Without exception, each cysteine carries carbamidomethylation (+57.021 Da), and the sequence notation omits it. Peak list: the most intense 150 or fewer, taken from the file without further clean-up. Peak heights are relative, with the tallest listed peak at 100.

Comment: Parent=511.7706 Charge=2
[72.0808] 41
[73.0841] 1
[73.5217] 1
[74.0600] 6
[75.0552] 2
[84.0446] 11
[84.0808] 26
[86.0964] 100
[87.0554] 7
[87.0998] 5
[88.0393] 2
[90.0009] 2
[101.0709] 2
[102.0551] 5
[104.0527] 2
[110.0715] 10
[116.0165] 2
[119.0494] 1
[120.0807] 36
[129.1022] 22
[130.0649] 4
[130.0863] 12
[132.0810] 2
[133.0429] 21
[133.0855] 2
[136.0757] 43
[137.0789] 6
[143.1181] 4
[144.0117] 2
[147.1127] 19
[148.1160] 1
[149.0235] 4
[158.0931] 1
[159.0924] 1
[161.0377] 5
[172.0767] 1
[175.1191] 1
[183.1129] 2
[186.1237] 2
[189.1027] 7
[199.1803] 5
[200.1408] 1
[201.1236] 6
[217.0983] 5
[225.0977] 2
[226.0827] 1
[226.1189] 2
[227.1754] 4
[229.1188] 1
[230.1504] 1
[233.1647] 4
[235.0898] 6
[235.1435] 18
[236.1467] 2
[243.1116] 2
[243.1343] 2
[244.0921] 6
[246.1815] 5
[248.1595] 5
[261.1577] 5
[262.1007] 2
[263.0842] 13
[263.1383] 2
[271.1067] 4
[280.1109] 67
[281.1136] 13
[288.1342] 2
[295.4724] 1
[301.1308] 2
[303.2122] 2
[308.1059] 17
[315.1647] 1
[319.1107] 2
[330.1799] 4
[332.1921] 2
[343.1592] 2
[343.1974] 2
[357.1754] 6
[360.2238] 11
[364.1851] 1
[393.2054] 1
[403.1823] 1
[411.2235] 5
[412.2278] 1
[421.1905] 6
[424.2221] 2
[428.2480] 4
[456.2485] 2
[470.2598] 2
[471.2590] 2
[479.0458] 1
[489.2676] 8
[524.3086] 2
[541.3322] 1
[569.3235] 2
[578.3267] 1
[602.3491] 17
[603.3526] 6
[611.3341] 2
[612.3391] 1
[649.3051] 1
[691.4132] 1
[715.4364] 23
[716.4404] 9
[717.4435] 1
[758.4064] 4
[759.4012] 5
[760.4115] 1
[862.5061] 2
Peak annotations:
72.08	immonium V
73.08	immonium V 13C
84.04	immonium E-18
84.08	immonium K-17
86.10	immonium L/I
87.06	immonium N
87.10	immonium L/I 13C
102.06	immonium E
120.08	immonium F
129.10	y1-18
130.09	y1-17
133.04	a1
147.11	y1
148.12	y1 13C
199.18	int LL-28
226.08	int EN-18
227.18	int LL
233.16	int FL-28
243.13	int LE
244.09	int EN
246.18	y2
261.16	int FL
280.11	a2
281.11	a2 13C
308.11	b2
343.16	int ENV
343.20	y3-17
357.18	int LEN
360.22	y3
403.18	b3-18
421.19	b3
456.25	int LENV
470.26	int LLEN
471.26	y4-18
489.27	y4
602.35	y5
603.35	y5 13C
715.44	y6
716.44	y6 13C
717.44	y6 13C2
862.51	y7
Top hit: CFLLENVK
Est. probability: 99%
Modified residues: only the fixed ones; Theoretical neutral mass: 1021.5267 Da; Explained intensity: 69%; Order not fixed by the main ion series: none

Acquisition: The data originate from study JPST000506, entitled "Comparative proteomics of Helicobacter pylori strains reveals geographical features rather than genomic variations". Experimental condition: organism: Helicobacter pylori. Protein cleavage by trypsin.